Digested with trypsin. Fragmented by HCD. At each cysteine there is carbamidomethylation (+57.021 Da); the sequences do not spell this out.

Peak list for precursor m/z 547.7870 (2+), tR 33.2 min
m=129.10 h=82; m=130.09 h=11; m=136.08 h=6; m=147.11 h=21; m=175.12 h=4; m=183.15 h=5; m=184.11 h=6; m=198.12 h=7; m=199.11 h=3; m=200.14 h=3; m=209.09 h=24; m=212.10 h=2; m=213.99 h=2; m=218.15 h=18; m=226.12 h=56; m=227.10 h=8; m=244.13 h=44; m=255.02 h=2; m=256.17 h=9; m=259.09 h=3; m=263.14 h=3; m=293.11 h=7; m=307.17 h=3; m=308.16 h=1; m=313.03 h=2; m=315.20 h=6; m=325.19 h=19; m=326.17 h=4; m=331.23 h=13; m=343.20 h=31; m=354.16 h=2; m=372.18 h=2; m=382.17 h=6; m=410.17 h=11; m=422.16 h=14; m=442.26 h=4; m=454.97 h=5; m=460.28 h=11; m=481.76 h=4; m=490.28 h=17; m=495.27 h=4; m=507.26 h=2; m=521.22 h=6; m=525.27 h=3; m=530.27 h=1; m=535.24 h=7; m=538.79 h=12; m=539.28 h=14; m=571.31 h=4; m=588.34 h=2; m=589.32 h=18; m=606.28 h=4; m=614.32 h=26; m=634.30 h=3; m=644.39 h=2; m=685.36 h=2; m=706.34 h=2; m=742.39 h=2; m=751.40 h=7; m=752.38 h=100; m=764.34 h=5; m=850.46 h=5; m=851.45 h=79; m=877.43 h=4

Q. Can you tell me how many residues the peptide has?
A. 9 residues in total.

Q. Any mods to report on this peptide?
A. Yes. The peptide carries the following: deamidation on Q6.

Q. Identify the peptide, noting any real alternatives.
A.
1. DKVYEQ[Deamidated]LAK [99%]

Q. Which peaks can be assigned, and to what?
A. 129.10 (y1-H2O+), 130.09 (y1-NH3+), 136.08 (immonium Y), 147.11 (y1+), 200.14 (y2-H2O+), 218.15 (y2+), 226.12 (b2-H2O+), 227.10 (b2-NH3+), 244.13 (b2+), 259.09 (int(EQ[Deamidated])), 263.14 (int(VY)), 293.11 (int(YE)), 315.20 (a3+), 325.19 (b3-H2O+), 326.17 (b3-NH3+), 331.23 (y3+), 343.20 (b3+), 354.16 (int(EQ[Deamidated]L-H2O)), 372.18 (int(EQ[Deamidated]L)), 422.16 (int(YEQ[Deamidated])), 442.26 (y4-H2O+), 460.28 (y4+), 481.76 (y8-NH3++), 490.28 (y8++), 521.22 (int(VYEQ[Deamidated])), 535.24 (int(YEQ[Deamidated]L)), 538.79 (p-H2O++), 571.31 (y5-H2O+), 589.32 (y5+), 752.38 (y6+), 764.34 (b6+), 851.45 (y7+), 877.43 (b7+)

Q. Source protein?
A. Protein UXT (UXT, Q9UBK9), residues 40 to 48.

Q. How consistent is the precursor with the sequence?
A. Calc. m/z 547.7900, error -5.6 ppm.